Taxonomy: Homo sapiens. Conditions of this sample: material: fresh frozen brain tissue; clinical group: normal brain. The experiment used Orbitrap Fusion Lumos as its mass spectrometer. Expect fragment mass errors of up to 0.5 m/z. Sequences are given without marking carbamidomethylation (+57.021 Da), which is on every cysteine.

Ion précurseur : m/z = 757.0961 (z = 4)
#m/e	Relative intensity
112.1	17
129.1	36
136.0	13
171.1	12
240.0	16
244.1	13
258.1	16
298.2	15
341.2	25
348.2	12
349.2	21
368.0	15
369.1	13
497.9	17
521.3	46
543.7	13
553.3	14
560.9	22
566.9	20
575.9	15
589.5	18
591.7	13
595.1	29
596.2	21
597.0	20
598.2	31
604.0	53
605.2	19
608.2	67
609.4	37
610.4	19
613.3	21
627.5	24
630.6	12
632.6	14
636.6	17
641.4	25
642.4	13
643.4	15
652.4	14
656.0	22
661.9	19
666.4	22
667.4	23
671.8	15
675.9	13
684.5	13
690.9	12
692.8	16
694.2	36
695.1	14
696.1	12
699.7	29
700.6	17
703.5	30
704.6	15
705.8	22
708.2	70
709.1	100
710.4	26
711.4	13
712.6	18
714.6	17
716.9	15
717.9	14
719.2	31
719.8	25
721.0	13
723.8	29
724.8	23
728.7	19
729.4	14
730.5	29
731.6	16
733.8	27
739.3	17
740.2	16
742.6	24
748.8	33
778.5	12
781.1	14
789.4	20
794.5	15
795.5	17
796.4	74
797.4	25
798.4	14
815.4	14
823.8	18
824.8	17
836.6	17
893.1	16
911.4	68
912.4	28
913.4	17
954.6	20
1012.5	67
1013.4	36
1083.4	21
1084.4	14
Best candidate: no peptide assigned
Precursor neutral mass: 3024.355 Da